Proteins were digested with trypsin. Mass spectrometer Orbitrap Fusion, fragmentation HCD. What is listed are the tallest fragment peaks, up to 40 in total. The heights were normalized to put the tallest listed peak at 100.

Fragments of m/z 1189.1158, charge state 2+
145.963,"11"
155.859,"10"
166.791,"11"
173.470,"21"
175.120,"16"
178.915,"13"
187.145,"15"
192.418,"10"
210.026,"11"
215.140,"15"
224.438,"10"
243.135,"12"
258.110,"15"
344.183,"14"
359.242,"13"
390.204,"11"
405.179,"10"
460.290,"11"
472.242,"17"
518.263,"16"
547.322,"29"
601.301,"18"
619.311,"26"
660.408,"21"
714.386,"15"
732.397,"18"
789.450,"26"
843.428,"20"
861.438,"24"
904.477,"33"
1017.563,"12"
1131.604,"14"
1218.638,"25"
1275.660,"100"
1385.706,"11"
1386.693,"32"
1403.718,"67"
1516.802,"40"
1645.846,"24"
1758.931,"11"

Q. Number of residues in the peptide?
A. It has 21 residues.

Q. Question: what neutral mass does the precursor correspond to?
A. Subtract 1.00728 from the m/z and multiply the result by 2: 2376.217 Da.

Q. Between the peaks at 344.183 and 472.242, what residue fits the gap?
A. The peaks are 128.059 apart, matching glutamine (Q) with residue mass 128.059.

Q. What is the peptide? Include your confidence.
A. TLEQFLEIQGSNIDELSTAIR
Chance of being right: 99%
Lower-ranked matches: none in contention

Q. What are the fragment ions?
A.
- y1, 175.120
- y3, 359.242
- y4, 460.290
- y5, 547.322
- y6, 660.408
- y7, 789.450
- y8, 904.477
- y9, 1017.563
- y10, 1131.604
- y11, 1218.638
- y12, 1275.660
- y13, 1403.718
- y14, 1516.802
- y15, 1645.846
- y16, 1758.931
- b2, 215.140
- b3, 344.183
- b4, 472.242
- b5, 619.311
- b6, 732.397
- b7, 861.438
- y13-18, 1385.706
- y13-17, 1386.693
- b5-18, 601.301
- b6-18, 714.386
- b7-18, 843.428
- a2, 187.145
- LE internal, 243.135
- EQ internal, 258.110
- FLE internal, 390.204
- EQF internal, 405.179
- LEQF internal, 518.263